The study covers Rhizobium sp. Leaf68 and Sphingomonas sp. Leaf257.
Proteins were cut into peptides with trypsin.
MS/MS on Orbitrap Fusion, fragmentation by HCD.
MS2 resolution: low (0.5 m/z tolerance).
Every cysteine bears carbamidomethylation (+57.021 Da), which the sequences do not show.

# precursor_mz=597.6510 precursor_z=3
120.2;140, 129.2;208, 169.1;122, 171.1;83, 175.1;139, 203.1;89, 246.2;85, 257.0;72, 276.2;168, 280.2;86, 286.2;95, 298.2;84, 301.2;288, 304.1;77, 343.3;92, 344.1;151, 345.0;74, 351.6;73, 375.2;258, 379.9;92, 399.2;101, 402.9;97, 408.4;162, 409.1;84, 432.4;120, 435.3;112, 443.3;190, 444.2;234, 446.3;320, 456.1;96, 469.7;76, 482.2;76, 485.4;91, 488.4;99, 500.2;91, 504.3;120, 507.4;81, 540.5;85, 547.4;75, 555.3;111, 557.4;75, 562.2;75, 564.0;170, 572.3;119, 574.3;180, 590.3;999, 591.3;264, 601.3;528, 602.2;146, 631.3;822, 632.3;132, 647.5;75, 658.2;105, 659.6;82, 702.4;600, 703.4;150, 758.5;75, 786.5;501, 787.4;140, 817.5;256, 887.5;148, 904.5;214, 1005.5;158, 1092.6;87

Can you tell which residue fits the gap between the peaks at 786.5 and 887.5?
Between the peaks lies a gap of 101.0, matching threonine (T), for which the residue mass is 101.0.

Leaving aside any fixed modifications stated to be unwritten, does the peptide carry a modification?
No, nothing to report.

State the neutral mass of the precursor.
1789.931 Da, found by subtracting 1.00728 from the m/z and multiplying the difference by 3.

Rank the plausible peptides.
KGVSAFPVTSDAGQAVTR
Chance of being right: 0.99

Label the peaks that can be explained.
imm(F) at 120.2, b2-NH3 at 169.1, y1 at 175.1, y2 at 276.2, b7++ or a4 at 344.1, y7++ at 351.6, y3 at 375.2, b9-H2O++ at 435.3, b5 at 443.3, y4 at 446.3, y5-NH3 at 557.4, y5 at 574.3, b6 at 590.3, b6 M+1 at 591.3, y12++ at 601.3, y6 at 631.3, y6 M+1 at 632.3, y7 at 702.4, y7 M+1 at 703.4, b8 at 786.5, b8 M+1 at 787.4, y8 at 817.5, b9 at 887.5, y9 at 904.5, y10 at 1005.5

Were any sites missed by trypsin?
1 left uncut: after K1.